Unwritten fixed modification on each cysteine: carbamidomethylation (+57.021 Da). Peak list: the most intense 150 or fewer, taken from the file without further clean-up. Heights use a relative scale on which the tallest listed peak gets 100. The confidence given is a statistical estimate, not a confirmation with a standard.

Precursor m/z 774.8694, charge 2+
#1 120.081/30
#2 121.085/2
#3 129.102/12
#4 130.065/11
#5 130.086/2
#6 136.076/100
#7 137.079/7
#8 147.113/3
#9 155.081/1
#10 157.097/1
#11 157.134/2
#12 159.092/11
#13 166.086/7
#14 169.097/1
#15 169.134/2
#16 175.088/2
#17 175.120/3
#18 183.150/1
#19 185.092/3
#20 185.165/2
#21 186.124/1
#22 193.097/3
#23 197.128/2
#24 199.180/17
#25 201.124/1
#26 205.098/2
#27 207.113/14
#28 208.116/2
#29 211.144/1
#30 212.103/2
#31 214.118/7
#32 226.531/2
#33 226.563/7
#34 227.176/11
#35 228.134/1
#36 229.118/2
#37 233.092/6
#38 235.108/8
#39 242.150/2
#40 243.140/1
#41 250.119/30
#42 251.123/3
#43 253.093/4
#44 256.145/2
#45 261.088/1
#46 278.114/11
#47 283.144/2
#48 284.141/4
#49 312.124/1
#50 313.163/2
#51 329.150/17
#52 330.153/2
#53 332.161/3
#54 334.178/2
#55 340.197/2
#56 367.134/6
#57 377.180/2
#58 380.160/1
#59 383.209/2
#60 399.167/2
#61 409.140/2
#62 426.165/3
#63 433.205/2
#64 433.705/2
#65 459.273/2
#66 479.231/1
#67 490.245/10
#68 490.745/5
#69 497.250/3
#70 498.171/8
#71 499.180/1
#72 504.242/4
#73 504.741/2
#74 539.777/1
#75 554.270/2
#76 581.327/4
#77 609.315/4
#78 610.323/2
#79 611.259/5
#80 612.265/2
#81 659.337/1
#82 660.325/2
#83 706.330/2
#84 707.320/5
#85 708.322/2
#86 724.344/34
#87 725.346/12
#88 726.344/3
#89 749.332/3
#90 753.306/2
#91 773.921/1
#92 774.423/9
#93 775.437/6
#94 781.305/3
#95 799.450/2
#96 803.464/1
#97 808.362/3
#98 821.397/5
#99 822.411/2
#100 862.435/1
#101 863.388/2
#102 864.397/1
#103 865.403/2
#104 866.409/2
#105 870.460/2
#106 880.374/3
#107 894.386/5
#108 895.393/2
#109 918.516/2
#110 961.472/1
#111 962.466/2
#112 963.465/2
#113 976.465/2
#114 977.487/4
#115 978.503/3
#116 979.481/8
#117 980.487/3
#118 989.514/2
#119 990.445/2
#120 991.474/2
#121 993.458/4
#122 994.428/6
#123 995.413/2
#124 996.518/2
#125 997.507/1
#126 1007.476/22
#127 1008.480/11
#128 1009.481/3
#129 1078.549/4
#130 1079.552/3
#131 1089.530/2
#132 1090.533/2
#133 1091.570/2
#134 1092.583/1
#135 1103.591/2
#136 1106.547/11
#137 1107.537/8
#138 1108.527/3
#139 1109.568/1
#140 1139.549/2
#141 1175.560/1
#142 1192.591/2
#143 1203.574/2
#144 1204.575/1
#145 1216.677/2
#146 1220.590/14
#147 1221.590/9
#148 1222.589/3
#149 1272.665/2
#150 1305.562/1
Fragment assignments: 166.086 [y1], 329.150 [y2], 227.176 [b2], 609.315 [b5], 724.344 [b6], 821.397 [b7], 1007.476 [b8], 504.242 [b8++], 1106.547 [b9], 1220.590 [b10], 426.165 [y3-NH3], 808.362 [y6-NH3], 706.330 [b6-H2O], 707.320 [b6-NH3], 990.445 [b8-NH3], 199.180 [a2], 979.481 [a8], 1078.549 [a9], 1192.591 [a10], 186.124 [int. VN-CO], 214.118 [int. VN], 250.119 [int. NY-CO], 253.093 [int. HD], 256.145 [int. PW-CO], 278.114 [int. NY], 284.141 [int. PW], 367.134 [int. NHD], 377.180 [int. VNY], 383.209 [int. PWV], 399.167 [int. DPW], 497.250 [int. PWVN], 120.081 [imm. F], 136.076 [imm. Y], 159.092 [imm. W], 121.085 [imm. F M+1], 137.079 [imm. Y M+1], 251.123 [int. NY-CO M+1], 330.153 [y2 M+1], 504.741 [b8++ M+1], 610.323 [b5 M+1], 708.322 [b6-NH3 M+1], 725.346 [b6 M+1], 726.344 [b6 M+2], 980.487 [a8 M+1], 1008.480 [b8 M+1], 1009.481 [b8 M+2], 1079.552 [a9 M+1], 1221.590 [b10 M+1], 1222.589 [b10 M+2]
Interpretation: ILMNHDPWVNYF [99%]
Modified residues: none
Calculated mass: 1547.7231 Da
Error: +0.7 ppm
Explained intensity: 61%
Bonds covered: 8 of 11
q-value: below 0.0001
Species: Fervidobacterium pennivorans
Precursor neutral mass: 1547.724 Da
Specificity: one end was not made by the enzyme
Order not shown by the fragments: M3-H5

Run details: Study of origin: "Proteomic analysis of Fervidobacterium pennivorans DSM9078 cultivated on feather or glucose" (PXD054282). The sample under study is from Fervidobacterium pennivorans DSM 9078. The sample: strain: DSM 9078; genome: CP003260. Enzyme used for proteolysis: trypsin. What were the spectra measured on? Orbitrap Exploris 480.